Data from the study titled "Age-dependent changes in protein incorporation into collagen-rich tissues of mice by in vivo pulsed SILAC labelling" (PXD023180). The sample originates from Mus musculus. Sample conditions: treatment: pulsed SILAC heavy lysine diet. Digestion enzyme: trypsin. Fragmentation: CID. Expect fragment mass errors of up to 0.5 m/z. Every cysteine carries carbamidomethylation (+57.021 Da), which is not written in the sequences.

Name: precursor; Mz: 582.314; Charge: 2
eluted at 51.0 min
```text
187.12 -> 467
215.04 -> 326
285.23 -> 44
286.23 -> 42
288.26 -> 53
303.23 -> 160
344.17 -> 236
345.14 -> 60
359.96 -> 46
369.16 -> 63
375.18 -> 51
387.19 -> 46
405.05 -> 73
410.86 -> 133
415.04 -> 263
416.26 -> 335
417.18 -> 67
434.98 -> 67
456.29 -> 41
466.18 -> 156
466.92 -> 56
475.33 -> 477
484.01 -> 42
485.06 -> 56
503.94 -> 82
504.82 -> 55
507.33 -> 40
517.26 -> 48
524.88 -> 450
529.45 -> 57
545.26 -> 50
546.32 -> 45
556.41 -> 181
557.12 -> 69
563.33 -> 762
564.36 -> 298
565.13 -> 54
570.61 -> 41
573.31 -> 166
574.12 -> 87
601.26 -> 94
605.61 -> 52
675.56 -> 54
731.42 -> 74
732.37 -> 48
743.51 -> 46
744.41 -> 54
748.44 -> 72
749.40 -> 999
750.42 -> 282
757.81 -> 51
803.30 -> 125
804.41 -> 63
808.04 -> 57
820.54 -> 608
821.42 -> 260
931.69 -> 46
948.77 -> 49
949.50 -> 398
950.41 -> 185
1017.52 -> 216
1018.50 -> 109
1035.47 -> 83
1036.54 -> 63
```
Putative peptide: DVEAWFLRK
Confidence: high, 99%
Close rivals: none in contention
Mods: none | Elemental formula: C55H82N14O14 | Explained intensity: 76% | Measured neutral mass: 1162.613 Da | Order not shown by the fragments: none
Interpreted peaks: y2 +RK = 303.23 | y3 +L = 416.26 | y4 +F = 563.33 | y5 +W = 749.40 | y5++ = 375.18 | y6 +A = 820.54 | y6++ = 410.86 | y7 +E = 949.50 | y7++ = 475.33 | y8++ +V = 524.88 | b2 +DV = 215.04 | b3 +E = 344.17 | b4 +A = 415.04 | b5 +W = 601.26 | b6 +F = 748.44 | b8 +LR = 1017.52 | y2-H2O = 285.23 | a2 = 187.12 | a4 = 387.19 | p-H2O++ = 573.31 | y3 isotope = 417.18 | y4 isotope = 564.36 | y5 isotope = 750.42 | y6 isotope = 821.42 | y7 isotope = 950.41 | b8 isotope = 1018.50